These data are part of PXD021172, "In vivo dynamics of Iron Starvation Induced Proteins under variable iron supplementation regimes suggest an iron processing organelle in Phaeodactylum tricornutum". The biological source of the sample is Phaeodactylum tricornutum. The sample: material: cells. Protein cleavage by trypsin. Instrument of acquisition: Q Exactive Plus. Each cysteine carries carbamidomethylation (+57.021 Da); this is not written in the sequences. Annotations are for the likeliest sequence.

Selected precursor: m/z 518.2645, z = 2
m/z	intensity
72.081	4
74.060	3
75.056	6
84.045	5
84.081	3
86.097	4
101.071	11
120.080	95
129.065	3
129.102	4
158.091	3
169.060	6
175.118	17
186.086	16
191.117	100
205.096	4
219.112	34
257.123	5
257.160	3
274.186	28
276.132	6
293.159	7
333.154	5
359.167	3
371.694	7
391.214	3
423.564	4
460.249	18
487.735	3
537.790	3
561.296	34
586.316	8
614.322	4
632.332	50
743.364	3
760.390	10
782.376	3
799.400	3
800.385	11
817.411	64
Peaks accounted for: 72.081 [imm V], 74.060 [imm T], 84.045 [imm E-18], 101.071 [imm Q], 120.080 [imm F], 158.091 [y1-17], 175.118 [y1], 186.086 [int(GQ)], 191.117 [a2], 205.096 [int(FG)], 219.112 [b2], 257.123 [int(GQA)], 257.160 [y2-17], 274.186 [y2], 276.132 [b3], 333.154 [int(FGQ)], 371.694 [y7-18^2+], 460.249 [y4], 561.296 [y5], 614.322 [y6-18], 632.332 [y6], 743.364 [y7-17], 760.390 [y7], 799.400 [y8-18], 800.385 [y8-17], 817.411 [y8]
Potential peptides: {"AFGQATGEVR": "confident, 99%"}
Mods: none
Elemental formula: C44H70N14O15
Mass error: -0.1 ppm
Matched intensity: 90%
Cleavages seen: 7 of 9
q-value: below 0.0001
Protein match: Uncharacterized protein (PTTT1_LOCUS47376, A0A8J9XBX1)
Residues: 62-71
Stretches of unproven order: A1-F2, G7-E8